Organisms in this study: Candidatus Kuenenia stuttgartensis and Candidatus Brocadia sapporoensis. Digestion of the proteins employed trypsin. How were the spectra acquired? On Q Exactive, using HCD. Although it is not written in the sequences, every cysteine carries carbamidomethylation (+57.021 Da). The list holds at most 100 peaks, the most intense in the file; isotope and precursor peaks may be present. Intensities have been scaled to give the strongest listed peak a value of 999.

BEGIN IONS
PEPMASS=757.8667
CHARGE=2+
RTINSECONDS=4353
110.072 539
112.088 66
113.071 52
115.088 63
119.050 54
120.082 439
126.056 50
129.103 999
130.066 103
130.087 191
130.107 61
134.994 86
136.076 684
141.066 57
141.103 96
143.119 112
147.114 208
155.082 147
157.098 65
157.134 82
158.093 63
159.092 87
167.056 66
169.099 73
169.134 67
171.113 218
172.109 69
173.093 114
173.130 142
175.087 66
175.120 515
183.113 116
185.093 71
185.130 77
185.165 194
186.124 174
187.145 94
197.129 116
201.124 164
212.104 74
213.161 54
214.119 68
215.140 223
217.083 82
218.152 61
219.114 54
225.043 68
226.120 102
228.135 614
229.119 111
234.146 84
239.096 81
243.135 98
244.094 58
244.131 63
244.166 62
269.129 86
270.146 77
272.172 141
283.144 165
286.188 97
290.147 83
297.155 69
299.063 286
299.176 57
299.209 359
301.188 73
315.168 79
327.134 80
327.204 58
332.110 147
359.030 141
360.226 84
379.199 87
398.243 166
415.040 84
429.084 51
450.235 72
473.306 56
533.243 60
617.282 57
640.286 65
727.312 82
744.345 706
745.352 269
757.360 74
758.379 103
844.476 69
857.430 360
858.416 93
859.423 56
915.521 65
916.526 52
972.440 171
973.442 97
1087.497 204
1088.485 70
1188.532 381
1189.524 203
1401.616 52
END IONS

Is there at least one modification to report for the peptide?
No modifications to list.

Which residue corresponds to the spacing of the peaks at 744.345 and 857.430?
The peaks are 113.085 apart, matching leucine or isoleucine (L/I) with residue mass 113.084.

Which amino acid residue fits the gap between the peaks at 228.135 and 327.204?
Delta = 99.069; match: valine (V) (residue mass 99.068).

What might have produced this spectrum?
IGGVTDDLPNGWDR
Assignment confidence: 99%
Other contenders: nothing close

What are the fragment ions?
112.09 R-NH3 immonium, 143.12 a2, 158.09 y1-NH3, 159.09 W immonium, 171.11 b2, 175.12 y1, 214.12 int. GGV, 228.14 b3, 290.15 y2, 299.21 a4, 315.17 int. GGVT, 327.20 b4, 332.11 int. TDD, 727.31 y6-NH3, 744.35 y6, 745.35 y6 M+1, 857.43 y7, 1188.53 y10

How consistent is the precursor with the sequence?
Theoretical m/z 757.8653; mass error +1.8 ppm.

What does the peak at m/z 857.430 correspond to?
m/z 857.430 = y7; the last 7 residues (LPNGWDR), charge 1+.